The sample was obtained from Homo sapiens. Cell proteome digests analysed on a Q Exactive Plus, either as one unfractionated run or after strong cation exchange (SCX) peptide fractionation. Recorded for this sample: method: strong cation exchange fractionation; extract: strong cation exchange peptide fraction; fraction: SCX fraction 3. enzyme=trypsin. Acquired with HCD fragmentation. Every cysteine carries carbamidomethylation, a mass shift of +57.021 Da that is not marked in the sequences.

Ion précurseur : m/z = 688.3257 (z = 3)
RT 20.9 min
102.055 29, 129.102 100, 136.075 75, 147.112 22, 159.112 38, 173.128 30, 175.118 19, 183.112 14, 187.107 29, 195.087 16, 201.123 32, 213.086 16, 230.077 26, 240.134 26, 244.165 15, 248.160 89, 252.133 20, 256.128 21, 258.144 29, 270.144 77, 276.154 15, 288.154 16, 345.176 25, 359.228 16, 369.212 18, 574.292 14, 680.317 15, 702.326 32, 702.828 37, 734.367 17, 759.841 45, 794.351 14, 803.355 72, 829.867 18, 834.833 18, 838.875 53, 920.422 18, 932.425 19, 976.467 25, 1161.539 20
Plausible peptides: {"LSSVASN[Deamidated]GGGAGGAGGGAAGDKDTK": "probable"}
Modified residues: deamidation on N7
Formula: C81H135N27O36
Backbone bonds with an ion: 11 of 24
Source protein: Zinc finger protein 503 (ZNF503, Q96F45)
Residues: 134-158
Measured neutral mass: 2061.955 Da
Matched peaks: 129.102 [y1-H2O], 147.112 [y1], 159.112 [int SV-CO], 173.128 [a2], 183.112 [b2-H2O], 187.107 [int SV], 201.123 [b2], 230.077 [int N[Deamidated]GG], 240.134 [int SVA-H2O], 248.160 [y2], 258.144 [int SVA], 270.144 [b3-H2O], 288.154 [b3], 345.176 [y3-H2O], 369.212 [b4-H2O], 702.326 [y18++], 702.828 [y18++ isotope], 734.367 [y7], 759.841 [y19++], 794.351 [y20-H2O++], 803.355 [y20++], 829.867 [y21-H2O++], 838.875 [y21++], 976.467 [y11], 1161.539 [y14]